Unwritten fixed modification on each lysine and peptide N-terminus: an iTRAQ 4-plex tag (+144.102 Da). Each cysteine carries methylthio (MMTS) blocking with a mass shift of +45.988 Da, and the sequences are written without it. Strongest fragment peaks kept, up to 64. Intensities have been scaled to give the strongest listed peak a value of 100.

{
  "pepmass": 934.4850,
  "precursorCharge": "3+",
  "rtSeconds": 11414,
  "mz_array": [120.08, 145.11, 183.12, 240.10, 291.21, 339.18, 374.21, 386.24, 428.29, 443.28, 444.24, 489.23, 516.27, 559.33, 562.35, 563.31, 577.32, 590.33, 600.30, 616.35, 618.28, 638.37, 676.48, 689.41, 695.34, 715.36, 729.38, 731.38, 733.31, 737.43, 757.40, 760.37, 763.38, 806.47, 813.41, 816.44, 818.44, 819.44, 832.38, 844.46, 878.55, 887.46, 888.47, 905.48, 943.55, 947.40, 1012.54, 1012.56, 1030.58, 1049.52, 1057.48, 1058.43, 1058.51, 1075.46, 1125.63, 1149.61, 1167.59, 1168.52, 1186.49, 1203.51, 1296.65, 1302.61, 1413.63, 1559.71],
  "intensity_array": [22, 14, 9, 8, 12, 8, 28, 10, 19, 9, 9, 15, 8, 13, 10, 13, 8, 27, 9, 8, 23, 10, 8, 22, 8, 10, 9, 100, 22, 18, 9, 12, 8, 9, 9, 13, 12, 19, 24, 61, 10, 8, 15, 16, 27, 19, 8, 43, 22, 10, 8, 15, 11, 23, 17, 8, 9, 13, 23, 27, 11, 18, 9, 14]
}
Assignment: ILGMGDIVSLVEQVQQDVDEDQAR - high
Chemical formula: C115[13C]3H197N32[15N]O43S; Monoisotopic mass: 2800.4035 Da; Precursor error: +10.6 ppm; Matched intensity: 56%; Cleavages seen: 17 of 23; Species: Acidithiobacillus ferrooxidans; Measured neutral mass: 2800.433 Da
Assignments: 145.11 is cleaved tag, 374.21 is y3, 428.29 is b3, 489.23 is y4, 559.33 is b4, 616.35 is b5, 618.28 is y5, 731.38 is b6, 733.31 is y6, 832.38 is y7, 844.46 is b7, 943.55 is b8, 947.40 is y8, 1012.56 is b9-H2O, 1030.58 is b9, 1058.43 is y9-NH3, 1075.46 is y9, 1125.63 is b10-H2O, 1186.49 is y10-NH3, 1203.51 is y10, 1302.61 is y11, 1413.63 is y12-NH3, 1559.71 is y13

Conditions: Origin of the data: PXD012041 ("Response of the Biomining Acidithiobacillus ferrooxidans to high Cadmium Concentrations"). The sample was sourced from Acidithiobacillus ferrooxidans ATCC 53993. Conditions of this sample: strain: ATCC 53993; material: cells; itraq mix: control (114), adapted to 100 mM CdSO4 (115), 60 min shock in 75 mM CdSO4 (116). The proteins underwent trypsin digestion. The data come from TripleTOF 5600.